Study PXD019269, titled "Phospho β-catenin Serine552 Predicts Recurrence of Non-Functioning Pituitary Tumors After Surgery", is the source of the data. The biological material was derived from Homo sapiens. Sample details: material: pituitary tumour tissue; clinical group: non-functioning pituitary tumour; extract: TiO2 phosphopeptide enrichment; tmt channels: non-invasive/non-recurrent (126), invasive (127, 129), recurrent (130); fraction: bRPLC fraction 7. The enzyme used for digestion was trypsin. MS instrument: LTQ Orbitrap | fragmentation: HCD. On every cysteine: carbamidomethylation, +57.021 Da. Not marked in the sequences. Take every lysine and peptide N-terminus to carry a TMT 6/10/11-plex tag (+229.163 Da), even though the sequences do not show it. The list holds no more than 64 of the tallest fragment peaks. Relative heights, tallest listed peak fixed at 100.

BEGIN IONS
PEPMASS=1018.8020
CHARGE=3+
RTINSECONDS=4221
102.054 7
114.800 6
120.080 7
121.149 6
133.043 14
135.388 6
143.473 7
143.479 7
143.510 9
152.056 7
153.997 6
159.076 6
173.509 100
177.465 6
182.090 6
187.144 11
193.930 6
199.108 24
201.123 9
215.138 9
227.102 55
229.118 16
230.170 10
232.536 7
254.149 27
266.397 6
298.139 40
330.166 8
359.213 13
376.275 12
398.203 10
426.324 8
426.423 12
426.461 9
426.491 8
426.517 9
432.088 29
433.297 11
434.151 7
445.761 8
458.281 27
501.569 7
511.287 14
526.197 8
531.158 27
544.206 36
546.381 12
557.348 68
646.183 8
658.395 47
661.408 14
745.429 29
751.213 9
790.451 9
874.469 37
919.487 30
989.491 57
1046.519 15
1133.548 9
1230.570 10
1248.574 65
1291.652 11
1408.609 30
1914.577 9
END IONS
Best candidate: EVVTSEDGSDCPEAMDLGTLSGIGTLDG (0.90)
Monoisotopic mass: 3053.3896 Da; Share of listed intensity explained: 45%; Bonds covered: 11 of 27; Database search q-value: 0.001; From protein: Fibrinogen alpha chain (FGA, P02671); Location: 481-508; Protein's organism: Homo sapiens; Peptide ends: one end was not made by the enzyme
Ion assignments: 359.213 b1+, 458.281 b2+, 557.348 b3+, 658.395 b4+, 745.429 b5+, 874.469 b6+, 989.491 b7+, 1046.519 b8+, 1133.548 b9+, 1248.574 b10+, 1408.609 b11+, 1230.570 b10-H2O+, 298.139 PEA internal, 330.166 TLD internal, 544.206 PEAMD internal, 102.054 imm E, 133.043 imm C(cam), 230.170 tag ion